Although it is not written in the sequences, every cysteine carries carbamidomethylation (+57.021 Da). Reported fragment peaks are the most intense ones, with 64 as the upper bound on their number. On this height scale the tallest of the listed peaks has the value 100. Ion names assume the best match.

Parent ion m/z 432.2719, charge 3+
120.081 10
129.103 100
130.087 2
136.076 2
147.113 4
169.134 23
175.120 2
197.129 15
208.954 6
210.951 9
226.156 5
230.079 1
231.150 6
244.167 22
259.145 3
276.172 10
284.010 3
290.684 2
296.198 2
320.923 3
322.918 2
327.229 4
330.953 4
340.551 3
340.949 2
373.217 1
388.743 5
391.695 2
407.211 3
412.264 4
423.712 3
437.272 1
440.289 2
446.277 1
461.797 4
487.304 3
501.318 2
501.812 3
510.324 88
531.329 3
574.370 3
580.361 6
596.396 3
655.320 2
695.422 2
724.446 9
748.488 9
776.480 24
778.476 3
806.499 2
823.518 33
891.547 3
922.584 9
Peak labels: F immonium (120.081) | y1-18 (129.103) | y1-17 (130.087) | y1 (147.113) | PV-28 internal (169.134) | PV internal (197.129) | y2-18 (226.156) | y2 (244.167) | b2-17 (259.145) | b2 (276.172) | PVV internal (296.198) | y9^3+ (340.551) | y7^2+ (412.264) | y4 (440.289) | y8^2+ (461.797) | y9-17^2+ (501.812) | y9^2+ (510.324) | y10^2+ (574.370) | PVVQR internal (580.361) | y5 (596.396) | y6 (724.446) | y7-17 (806.499) | y7 (823.518) | y8 (922.584)
Matches:
1) FKPVVQRPVPK 0.99
Modifications: none; Precursor error: +1.3 ppm; Share of listed intensity explained: 76%; Backbone bonds with an ion: 9 of 10; Protein match: Protein cordon-bleu (COBL, O75128); Precursor neutral mass: 1293.794 Da

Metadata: The sample under study is from Homo sapiens. The protease here was trypsin. Fragmented using HCD.